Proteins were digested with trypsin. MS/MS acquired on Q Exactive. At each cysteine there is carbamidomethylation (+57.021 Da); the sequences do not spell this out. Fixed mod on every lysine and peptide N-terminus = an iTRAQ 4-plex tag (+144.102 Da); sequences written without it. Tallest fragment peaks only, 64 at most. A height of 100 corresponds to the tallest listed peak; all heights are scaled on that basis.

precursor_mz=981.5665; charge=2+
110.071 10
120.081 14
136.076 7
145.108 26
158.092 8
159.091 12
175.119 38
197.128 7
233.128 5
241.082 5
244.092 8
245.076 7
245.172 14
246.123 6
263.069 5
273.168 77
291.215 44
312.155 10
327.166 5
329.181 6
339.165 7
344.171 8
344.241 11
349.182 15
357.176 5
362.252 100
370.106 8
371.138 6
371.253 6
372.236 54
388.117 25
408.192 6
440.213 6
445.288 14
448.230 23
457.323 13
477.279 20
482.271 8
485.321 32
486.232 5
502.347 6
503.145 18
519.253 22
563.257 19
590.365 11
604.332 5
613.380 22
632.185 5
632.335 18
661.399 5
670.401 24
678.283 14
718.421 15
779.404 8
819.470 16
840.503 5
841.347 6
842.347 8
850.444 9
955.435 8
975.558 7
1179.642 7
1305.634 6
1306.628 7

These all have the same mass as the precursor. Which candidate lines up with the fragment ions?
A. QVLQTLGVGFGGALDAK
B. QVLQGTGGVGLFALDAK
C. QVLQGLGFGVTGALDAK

C, peptide QVLQGLGFGVTGALDAK.

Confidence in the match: confident, 99%
Fragment ions:
y2 362.25
b1 273.17
b2 372.24
y1 291.22
b3 485.32
cleaved tag 145.11
b5 670.40
b4 613.38
y3 477.28
y7 819.47
y6 718.42
a1 245.17
imm(F) 120.08
a3 457.32
a2 344.24
y4 590.37
y11 1179.64
y9 975.56
int VTGA 329.18
int GALD 357.18
y5 661.40
b7 840.50